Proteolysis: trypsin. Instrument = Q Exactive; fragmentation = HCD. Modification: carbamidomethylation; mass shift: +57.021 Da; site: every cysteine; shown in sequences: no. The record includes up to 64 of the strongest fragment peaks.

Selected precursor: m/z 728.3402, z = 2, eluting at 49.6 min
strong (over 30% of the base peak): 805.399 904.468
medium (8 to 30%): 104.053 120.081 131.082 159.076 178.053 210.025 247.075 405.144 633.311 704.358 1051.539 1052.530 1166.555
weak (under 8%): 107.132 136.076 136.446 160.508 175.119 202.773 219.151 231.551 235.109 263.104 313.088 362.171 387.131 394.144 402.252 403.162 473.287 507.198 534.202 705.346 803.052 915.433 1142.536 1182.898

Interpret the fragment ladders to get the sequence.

A precursor at m/z 728.3402 with charge 2+ means a neutral mass of 1454.666 Da.

y ions read from the C-terminal end; the starting point is water plus a proton (19.018):
y1 175.119: +156.101 = R
y3 402.252: +227.133 = a gap that fits A + R, or L/I + N, or Q + V (order open)
y4 473.287: +71.035 = A
y5 633.311: +160.024 = C(+57.02)
y6 704.358: +71.047 = A
y7 805.399: +101.041 = T
y8 904.468: +99.069 = V
y9 1051.539: +147.071 = F
y10 1166.555: +115.016 = D
From: last y ion; to: whole peptide (MH+); difference: 289.12 = a gap, not read here

b fragments, read from the N-terminus, starting with one proton (1.007):
b2 159.076: +158.069 = a gap that fits A + S, or G + T (order open)
b4 405.144: +246.068 = a gap that fits D + M (order open)

The complement of y 1166.555 lies 131.05 from b 159.076: M

Putting the steps together: <158.069>MDFVTACA<227.133>R. This is not a full sequence.

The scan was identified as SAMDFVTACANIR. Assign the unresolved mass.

158.069 = SA (calculated 158.069)
227.133 = NI (calculated 227.127)
Its calculated mass is 1454.665 Da, and the precursor gives 1454.666.

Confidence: 0.99
Peak identities: 175.119 y1, 402.252 y3, 473.287 y4, 633.311 y5, 704.358 y6, 805.399 y7, 904.468 y8, 1051.539 y9, 1166.555 y10, 159.076 b2, 405.144 b4, 387.131 b4-H2O, 534.202 b5-H2O, 131.082 a2, 235.109 DF-CO internal, 247.075 MD internal, 263.104 DF internal, 362.171 DFV internal, 394.144 MDF internal, 104.053 Imm-M, 120.081 Imm-F